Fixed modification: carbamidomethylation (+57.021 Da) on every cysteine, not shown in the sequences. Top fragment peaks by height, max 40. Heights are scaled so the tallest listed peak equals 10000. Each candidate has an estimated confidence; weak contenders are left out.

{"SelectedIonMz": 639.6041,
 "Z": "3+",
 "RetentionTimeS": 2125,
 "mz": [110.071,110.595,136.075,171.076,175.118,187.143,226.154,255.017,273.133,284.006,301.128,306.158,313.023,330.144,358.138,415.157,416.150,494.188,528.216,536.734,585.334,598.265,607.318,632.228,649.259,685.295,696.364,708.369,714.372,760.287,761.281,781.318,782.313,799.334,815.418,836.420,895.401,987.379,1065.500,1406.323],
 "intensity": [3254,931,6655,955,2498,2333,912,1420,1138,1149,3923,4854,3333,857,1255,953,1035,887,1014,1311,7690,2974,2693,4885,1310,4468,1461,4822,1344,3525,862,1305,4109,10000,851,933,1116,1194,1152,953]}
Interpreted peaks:
  175.118 y1 +R
  306.158 y2 +M
  598.265 y4 +YE
  685.295 y5 +S
  799.334 y6 +N
  301.128 b2 +HY
  416.150 b3 +D
  632.228 b5 +TD
  760.287 b6 +Q
  781.318 y6-H2O
  782.313 y6-NH3
  895.401 y7-NH3
  415.157 b7-H2O++
  987.379 b9-H2O
  494.188 b9-H2O++
  273.133 a2
  110.071 imm H
  136.075 imm Y
Possible sequences:
1. HYDTDQSGTINSYEMR | confident
Modified residues: none
Chemical formula: C79H117N23O31S
Precursor mass error: -5.3 ppm
Bond coverage: 9 of 15
Source protein: Calpain-3 (CAPN3, P20807)
Position in protein: 733-748
Order not fixed by the main ion series: H1-Y2, T4-D5, S7-I10, Y13-E14

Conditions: Sample: Homo sapiens. Enzyme used for proteolysis: trypsin. Fragmentation method: HCD.